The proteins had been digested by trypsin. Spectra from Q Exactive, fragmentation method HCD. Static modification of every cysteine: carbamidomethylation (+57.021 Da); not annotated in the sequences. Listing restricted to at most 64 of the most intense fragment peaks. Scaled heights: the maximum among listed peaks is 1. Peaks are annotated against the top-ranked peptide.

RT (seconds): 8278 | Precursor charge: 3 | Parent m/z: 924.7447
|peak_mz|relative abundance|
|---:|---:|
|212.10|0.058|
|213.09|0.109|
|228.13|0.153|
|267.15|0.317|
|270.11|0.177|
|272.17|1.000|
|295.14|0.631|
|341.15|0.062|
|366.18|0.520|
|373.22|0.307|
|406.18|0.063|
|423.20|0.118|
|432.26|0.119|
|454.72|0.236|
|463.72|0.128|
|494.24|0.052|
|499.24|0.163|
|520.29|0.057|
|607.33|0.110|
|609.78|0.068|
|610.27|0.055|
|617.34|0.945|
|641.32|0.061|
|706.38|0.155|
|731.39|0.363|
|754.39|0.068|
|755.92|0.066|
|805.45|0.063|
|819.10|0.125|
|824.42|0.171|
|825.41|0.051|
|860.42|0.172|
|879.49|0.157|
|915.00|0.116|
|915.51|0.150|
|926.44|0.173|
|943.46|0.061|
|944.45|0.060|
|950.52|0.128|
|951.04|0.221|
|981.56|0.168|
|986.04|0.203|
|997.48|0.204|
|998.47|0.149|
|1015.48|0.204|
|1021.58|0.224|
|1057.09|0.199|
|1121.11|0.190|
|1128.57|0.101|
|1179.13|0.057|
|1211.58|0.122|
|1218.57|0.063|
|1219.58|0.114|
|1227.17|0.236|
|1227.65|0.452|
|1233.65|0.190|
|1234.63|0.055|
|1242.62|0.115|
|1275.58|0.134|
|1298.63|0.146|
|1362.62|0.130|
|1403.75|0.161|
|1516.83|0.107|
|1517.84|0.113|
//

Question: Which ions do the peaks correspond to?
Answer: 272.17: y2, 617.34: y5, 295.14: b2, 366.18: b3, 731.39: y6, 267.15: a2, 373.22: y3, 860.42: y7, 1275.58: y11, 1362.62: y12, 1211.58: y11-CH4SO, 423.20: internal-QFF, 607.33: b5, 754.39: b6, 609.78: y10++, 1218.57: y10, 341.15: internal-ENP, 943.46: y8-CH4SO, 212.10: internal-PN, 520.29: y4

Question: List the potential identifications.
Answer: FFAIQFFGECYSGPNM[+15.9949]ENPFTPR
Conf.: 99%